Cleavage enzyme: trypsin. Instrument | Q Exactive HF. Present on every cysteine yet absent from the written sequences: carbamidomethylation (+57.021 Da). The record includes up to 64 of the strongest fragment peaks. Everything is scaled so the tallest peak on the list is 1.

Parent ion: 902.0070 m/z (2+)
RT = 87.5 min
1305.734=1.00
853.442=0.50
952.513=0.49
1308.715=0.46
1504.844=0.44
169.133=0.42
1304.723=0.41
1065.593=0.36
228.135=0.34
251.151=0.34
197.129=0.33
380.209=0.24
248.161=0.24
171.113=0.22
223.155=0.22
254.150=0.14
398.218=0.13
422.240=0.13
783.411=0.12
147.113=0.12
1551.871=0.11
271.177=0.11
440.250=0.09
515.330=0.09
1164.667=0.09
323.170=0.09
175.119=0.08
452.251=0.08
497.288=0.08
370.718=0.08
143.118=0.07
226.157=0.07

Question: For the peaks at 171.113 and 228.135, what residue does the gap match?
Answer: A gap of 57.022 fits glycine (G), residue mass 57.021.

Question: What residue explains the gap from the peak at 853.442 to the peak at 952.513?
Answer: The observed gap, 99.071, agrees with the residue mass of valine (V), 99.068.

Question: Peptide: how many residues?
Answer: 19 residues in total.

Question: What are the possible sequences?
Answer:
- GLGAPVGSVIVGSNSFITK (confidence 99%)

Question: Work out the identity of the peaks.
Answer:
| m/z | ion |
|---|---|
| 147.113 | y1+ |
| 248.161 | y2+ |
| 853.442 | y8+ |
| 952.513 | y9+ |
| 1065.593 | y10+ |
| 1164.667 | y11+ |
| 1308.715 | y13+ |
| 1504.844 | y15+ |
| 171.113 | b2+ |
| 228.135 | b3+ |
| 143.118 | a2+ |
| 169.133 | int. PV-CO |
| 197.129 | int. PV |
| 254.150 | int. PVG |
| 440.250 | int. PVGSV |

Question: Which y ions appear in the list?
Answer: y1, y2, y8, y9, y10, y11, y13 and y15.

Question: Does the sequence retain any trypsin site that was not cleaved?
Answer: Missed cleavages: none.